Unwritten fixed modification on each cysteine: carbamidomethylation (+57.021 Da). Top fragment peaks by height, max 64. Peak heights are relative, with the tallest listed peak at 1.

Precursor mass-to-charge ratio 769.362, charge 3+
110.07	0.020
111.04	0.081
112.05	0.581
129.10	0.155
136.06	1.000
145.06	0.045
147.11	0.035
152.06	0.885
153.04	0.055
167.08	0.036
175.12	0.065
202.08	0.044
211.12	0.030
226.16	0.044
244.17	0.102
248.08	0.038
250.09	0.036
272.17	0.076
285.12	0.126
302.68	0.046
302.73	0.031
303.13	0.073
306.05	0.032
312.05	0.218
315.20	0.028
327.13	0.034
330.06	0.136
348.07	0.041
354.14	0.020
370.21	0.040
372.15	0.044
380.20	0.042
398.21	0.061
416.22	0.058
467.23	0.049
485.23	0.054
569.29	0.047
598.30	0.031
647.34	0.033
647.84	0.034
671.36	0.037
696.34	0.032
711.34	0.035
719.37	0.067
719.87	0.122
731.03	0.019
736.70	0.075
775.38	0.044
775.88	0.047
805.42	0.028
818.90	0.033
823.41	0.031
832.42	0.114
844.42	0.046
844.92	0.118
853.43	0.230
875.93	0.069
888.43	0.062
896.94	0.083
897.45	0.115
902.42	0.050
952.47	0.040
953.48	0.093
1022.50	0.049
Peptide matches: {"SGGTLSPGNGSPASSRPGS[Phospho]RPGSR": "35%", "SGGTLSPGNGSPASS[Phospho]RPGSRPGSR": "25%", "SGGTLSPGNGSPAS[Phospho]SRPGSRPGSR": "20%", "SGGTLSPGNGSPASSRPGSRPGS[Phospho]R": "10%"}
Source protein: Interferon-related developmental regulator N-terminal domain-containing protein (NCU04256, Q1K7I8)
Position in protein: 29-52
Organism: Neurospora crassa
Peak labels (best match):
110.07	0.020 <unknown>
111.04	0.081 <unknown>
112.05	0.581 <unknown>
129.10	0.155 <unknown>
136.06	1.000 <unknown>
145.06	0.045 <b_2+>
147.11	0.035 <unknown>
152.06	0.885 <unknown>
153.04	0.055 <unknown>
167.08	0.036 <unknown>
175.12	0.065 <y_1+>
202.08	0.044 <b_3+>
211.12	0.030 <unknown>
226.16	0.044 <unknown>
244.17	0.102 <unknown>
248.08	0.038 <unknown>
250.09	0.036 <unknown>
272.17	0.076 <unknown>
285.12	0.126 <b_4-H2O+>
302.68	0.046 <unknown>
302.73	0.031 <unknown>
303.13	0.073 <b_4+>
306.05	0.032 <unknown>
312.05	0.218 <unknown>
315.20	0.028 <unknown>
327.13	0.034 <unknown>
330.06	0.136 <unknown>
348.07	0.041 <unknown>
354.14	0.020 <unknown>
370.21	0.040 <unknown>
372.15	0.044 <unknown>
380.20	0.042 <unknown>
398.21	0.061 <b_5-H2O+>
416.22	0.058 <y_4+>
467.23	0.049 <unknown>
485.23	0.054 <b_6-H2O+>
569.29	0.047 <unknown>
598.30	0.031 <unknown>
647.34	0.033 <y_13-H3PO4++>
647.84	0.034 <y_13-H3PO4++ isotope>
671.36	0.037 <unknown>
696.34	0.032 <y_13++>
711.34	0.035 <unknown>
719.37	0.067 <y_15-H3PO4++>
719.87	0.122 <unknown>
731.03	0.019 <unknown>
736.70	0.075 <prec-H3PO4+++>
775.38	0.044 <b_18-H2O++>
775.88	0.047 <b_18-NH3++>
805.42	0.028 <unknown>
818.90	0.033 <b_19-H3PO4++>
823.41	0.031 <unknown>
832.42	0.114 <unknown>
844.42	0.046 <unknown>
844.92	0.118 <unknown>
853.43	0.230 <y_18-H3PO4++>
875.93	0.069 <unknown>
888.43	0.062 <unknown>
896.94	0.083 <b_20-H3PO4++>
897.45	0.115 <b_20-H3PO4++ isotope>
902.42	0.050 <y_18++>
952.47	0.040 <unknown>
953.48	0.093 <y_20-H3PO4++>
1022.50	0.049 <unknown>

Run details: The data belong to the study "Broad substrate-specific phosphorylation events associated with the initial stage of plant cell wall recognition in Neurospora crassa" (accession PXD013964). The analysed material came from Neurospora crassa. Experimental condition: strain: FGSC 2489; genotype: wild type; medium: Vogel's salts, pre-grown on 2% sucrose; treatment: glucomannodextrins; dose: 2 mM; time: 2 minute; extract: IMAC phosphopeptide enrichment. The protease used was trypsin. The experiment used Q Exactive as its mass spectrometer.